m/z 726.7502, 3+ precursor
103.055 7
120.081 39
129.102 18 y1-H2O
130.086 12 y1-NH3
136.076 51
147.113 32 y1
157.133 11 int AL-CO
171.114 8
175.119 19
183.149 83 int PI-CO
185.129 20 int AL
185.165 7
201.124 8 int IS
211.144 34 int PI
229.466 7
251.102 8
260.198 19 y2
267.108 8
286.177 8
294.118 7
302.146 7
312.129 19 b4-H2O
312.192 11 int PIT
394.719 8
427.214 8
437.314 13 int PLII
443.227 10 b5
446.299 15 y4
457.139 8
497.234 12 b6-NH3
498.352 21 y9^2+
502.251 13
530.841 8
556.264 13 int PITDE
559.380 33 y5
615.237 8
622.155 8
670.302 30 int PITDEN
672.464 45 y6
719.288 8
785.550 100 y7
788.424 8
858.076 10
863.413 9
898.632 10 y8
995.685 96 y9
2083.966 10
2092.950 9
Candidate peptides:
  GNSALAPITDENPLIIISVLK, 90%
Elemental formula: C98H168N24O31
Theoretical neutral mass: 2177.2307 Da
Precursor mass error: -0.9 ppm
Cleavages seen: 9 of 20
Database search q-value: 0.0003
From protein: Hypoxanthine-guanine phosphoribosyltransferase, putative (Tb10.70.6660, Q38CA1)
Organism: Trypanosoma brucei
Measured neutral mass: 2177.229 Da

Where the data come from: organism=Trypanosoma brucei. Sample details: material: cells; time: bloodstream form. Protease used: trypsin. The instrument used was Q Exactive. Processing: isotope clusters collapsed and converted to charge 1; other peaks left as measured.